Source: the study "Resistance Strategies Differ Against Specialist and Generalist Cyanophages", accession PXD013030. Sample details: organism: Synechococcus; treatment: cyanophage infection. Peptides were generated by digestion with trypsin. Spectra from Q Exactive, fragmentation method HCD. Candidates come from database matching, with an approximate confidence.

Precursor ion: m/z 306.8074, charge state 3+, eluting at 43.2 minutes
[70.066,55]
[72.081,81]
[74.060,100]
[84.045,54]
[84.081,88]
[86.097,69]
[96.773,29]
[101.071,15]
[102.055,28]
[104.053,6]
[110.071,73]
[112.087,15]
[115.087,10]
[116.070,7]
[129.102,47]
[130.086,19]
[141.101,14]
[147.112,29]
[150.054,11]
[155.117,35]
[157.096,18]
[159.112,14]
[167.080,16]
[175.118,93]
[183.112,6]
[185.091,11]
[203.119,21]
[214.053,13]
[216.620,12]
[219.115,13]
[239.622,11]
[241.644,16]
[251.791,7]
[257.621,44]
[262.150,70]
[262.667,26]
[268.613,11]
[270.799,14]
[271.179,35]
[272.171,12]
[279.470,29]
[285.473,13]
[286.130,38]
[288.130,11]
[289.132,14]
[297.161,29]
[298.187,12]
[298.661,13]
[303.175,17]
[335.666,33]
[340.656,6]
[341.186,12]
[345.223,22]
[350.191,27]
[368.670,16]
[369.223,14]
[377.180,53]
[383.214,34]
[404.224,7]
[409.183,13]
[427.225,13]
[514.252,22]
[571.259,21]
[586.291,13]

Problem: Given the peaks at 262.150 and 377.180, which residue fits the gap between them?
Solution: Observed 115.030, residue mass 115.027, matched to asparagine (N) with deamidation.

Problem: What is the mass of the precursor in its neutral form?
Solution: 917.400 Da, obtained as 3 × (m/z − 1.00728).

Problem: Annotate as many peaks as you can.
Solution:
y1: 175.12
y2: 262.15
y3: 377.18
y4^2: 257.62
y5: 571.26
y5^2: 286.13
y6^2: 335.67
y7^2: 409.18
b2-CH4SO: 185.09
a1: 74.06
parent-CH4SO^3: 285.47
V immonium: 72.08
M immonium: 104.05
H immonium: 110.07
R-NH3 immonium: 112.09

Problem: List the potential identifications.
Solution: TM(ox)VGHN(deam)SR - very high

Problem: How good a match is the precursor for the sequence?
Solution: The calculated m/z comes out at 306.8081, for an error of -2.3 ppm.

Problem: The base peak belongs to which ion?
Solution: m/z 74.060 represents a1, namely the first residue (T), charge 1+, minus CO.

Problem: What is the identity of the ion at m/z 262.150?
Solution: The peak at m/z 262.150 comes from y2, that is, the last 2 residues (SR), charge 1+.

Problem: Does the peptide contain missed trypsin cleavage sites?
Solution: No, none.